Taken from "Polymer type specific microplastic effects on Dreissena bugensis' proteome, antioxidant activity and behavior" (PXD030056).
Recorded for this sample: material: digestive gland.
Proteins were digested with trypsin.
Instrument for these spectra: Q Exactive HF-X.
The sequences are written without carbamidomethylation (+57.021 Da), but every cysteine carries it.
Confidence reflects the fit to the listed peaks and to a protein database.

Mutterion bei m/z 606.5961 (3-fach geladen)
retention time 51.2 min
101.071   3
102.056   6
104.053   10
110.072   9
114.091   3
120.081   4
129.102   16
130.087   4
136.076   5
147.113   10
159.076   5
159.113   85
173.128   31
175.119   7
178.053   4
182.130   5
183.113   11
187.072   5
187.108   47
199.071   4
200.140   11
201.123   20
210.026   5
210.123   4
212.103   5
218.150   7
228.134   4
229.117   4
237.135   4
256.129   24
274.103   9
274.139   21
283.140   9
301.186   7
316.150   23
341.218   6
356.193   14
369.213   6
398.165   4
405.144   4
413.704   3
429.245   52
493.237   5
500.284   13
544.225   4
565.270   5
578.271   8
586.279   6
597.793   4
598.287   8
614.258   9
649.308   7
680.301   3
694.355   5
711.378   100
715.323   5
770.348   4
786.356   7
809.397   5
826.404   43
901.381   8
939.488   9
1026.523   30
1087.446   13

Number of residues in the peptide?
17 residues.

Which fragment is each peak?
- y1, 147.113
- y2, 218.150
- y5, 586.279
- y6, 715.323
- y7, 786.356
- y8, 901.381
- y10, 1087.446
- y10++, 544.225
- b2, 228.134
- y1-H2O, 129.102
- y1-NH3, 130.087
- y2-NH3, 201.123
- b2-H2O, 210.123
- b6-H2O, 614.258
- b8-H2O, 770.348
- a1, 101.071
- a2, 200.140
- imm E, 102.056
- imm M, 104.053
- imm H, 110.072

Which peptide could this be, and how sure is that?
QVMSADVGEDAECHAAK, high

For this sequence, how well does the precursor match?
Expected m/z 606.5979; deviation -3.0 ppm.